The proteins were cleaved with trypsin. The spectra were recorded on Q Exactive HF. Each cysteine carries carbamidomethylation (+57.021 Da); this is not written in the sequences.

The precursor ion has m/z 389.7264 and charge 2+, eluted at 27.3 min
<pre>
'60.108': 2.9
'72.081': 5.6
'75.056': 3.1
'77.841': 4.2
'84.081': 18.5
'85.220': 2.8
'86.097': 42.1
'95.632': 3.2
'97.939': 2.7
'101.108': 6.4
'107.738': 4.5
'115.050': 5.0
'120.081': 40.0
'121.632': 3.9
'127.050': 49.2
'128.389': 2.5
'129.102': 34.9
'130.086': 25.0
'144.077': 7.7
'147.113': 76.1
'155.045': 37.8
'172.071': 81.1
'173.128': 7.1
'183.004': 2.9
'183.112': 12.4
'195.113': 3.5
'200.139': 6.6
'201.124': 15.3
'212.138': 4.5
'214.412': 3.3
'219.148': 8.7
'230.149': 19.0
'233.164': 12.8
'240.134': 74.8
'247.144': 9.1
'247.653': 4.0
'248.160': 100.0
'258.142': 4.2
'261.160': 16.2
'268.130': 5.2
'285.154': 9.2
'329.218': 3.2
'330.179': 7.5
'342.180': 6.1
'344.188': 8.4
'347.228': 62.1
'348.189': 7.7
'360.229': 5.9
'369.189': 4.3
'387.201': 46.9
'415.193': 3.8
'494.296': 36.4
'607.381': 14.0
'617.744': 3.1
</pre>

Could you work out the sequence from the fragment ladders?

The uncharged mass of the precursor at m/z 389.7264 (2+) is 777.438 Da.

In the y series, reading runs from the C-terminus and begins at water plus a proton (19.018):
y1 147.113: +128.095 = K
y2 248.160: +101.047 = T
y3 347.228: +99.068 = V
y4 494.296: +147.068 = F
y5 607.381: +113.085 = L/I
Step from the last y ion to MH+: 171.06 = possibly G + N (order not shown)

Take a proton (1.007) as the start and read the b series from the N-terminus:
b2 172.071: +171.064 = possibly G + N (order not shown)
b3 285.154: +113.083 = L/I

Result: {171.064}LFVTK, incomplete where a mass is shown. Read L as L or I.

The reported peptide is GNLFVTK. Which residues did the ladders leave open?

171.064 Da is GN, whose residues add up to 171.064.
Peptide mass: 777.438 Da (calculated).

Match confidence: 98%
Fragment assignments: y1 = 147.113, y2 = 248.160, y3 = 347.228, y4 = 494.296, y4^2+ = 247.653, y5 = 607.381, b2 = 172.071, b3 = 285.154, y1-H2O = 129.102, y1-NH3 = 130.086, y2-H2O = 230.149, y3-H2O = 329.218, b2-NH3 = 155.045, b3-NH3 = 268.130, b4-NH3 = 415.193, a2 = 144.077, internal VT-CO = 173.128, internal VT-H2O = 183.112, internal VT = 201.124, internal FV-CO = 219.148, internal LF-CO = 233.164, internal FV = 247.144, internal LF = 261.160, internal FVT-H2O = 330.179, internal FVT = 348.189, internal LFV = 360.229, immonium V = 72.081, immonium K-NH3 = 84.081, immonium L/I = 86.097, immonium K = 101.108, immonium F = 120.081